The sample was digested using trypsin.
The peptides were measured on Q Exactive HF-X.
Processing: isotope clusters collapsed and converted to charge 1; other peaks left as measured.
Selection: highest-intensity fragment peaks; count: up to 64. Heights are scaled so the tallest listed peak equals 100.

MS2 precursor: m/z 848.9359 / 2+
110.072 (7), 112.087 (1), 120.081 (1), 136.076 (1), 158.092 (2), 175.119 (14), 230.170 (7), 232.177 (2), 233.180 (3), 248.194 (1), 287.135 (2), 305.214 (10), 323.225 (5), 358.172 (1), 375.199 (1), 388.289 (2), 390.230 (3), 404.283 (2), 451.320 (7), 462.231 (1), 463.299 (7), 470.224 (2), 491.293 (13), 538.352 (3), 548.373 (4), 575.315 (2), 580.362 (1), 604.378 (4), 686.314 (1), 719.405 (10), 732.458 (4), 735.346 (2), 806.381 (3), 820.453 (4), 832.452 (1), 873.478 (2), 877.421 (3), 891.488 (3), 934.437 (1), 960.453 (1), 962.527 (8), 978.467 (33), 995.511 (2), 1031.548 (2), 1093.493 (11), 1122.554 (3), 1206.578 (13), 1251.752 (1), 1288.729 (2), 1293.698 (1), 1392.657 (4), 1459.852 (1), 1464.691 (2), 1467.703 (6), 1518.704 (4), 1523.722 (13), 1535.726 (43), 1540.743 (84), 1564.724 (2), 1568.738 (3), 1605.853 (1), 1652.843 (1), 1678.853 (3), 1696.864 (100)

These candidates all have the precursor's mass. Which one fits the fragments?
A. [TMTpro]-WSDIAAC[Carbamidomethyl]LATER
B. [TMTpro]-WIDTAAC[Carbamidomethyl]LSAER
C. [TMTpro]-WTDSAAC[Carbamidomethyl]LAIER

B, namely [TMTpro]-WIDTAAC[Carbamidomethyl]LSAER. Count the b and y ions that match: 3 for A, 17 for B and 3 for C.

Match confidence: high, 99%
Peak labels: 1696.864 [parent]; 978.467 [y9]; 175.119 [y1]; 1206.578 [y11]; 491.293 [b1]; 1093.493 [y10]; 719.405 [b3]; 305.214 [intact tag]; 962.527 [b6]; 463.299 [a1]; 604.378 [b2]; 820.453 [b4]; 891.488 [b5]; 877.421 [y8]; 1122.554 [b7]; 806.381 [y7]; 575.315 [y5]; 873.478 [b5-H2O]; 735.346 [y6]; 158.092 [y1-NH3]; 287.135 [y2-NH3]; 462.231 [y4]; 112.087 [immonium R-NH3]; 375.199 [y3]; 358.172 [y3-NH3]; 960.453 [y9-H2O]